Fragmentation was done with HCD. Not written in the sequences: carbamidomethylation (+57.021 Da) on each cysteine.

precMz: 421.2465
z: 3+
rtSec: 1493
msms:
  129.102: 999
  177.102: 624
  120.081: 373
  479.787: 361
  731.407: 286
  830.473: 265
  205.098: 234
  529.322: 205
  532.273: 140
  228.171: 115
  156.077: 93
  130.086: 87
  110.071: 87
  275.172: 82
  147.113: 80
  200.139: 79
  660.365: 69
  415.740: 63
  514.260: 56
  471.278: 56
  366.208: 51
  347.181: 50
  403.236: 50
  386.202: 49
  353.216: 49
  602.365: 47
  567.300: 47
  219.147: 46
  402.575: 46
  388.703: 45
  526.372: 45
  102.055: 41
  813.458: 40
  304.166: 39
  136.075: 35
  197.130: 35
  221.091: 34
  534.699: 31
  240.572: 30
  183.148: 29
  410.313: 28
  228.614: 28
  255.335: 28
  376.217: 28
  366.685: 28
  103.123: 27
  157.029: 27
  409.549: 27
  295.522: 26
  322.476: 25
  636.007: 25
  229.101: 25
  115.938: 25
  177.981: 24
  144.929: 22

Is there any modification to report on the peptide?
No modifications to list.

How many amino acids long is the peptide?
It has 12 residues.

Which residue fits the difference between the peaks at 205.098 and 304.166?
Here the gap is 99.068, a match for valine (V) with its residue mass of 99.068.

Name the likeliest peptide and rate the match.
GFVKVAKEQGAK
Probability: 99%

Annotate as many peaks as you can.
102.055 (Imm-E), 120.081 (Imm-F), 129.102 (y1-H2O), 130.086 (y1-NH3), 147.113 (y1), 177.102 (a2), 200.139 (y2-H2O), 205.098 (b2), 228.171 (internal VK), 275.172 (y3), 304.166 (b3), 353.216 (y10+++), 366.208 (y7++), 386.202 (y4-NH3), 415.740 (y8++), 471.278 (y9-NH3++), 479.787 (y9++), 514.260 (y5-H2O), 529.322 (y10++), 532.273 (y5), 602.365 (b6), 660.365 (y6), 731.407 (y7), 830.473 (y8)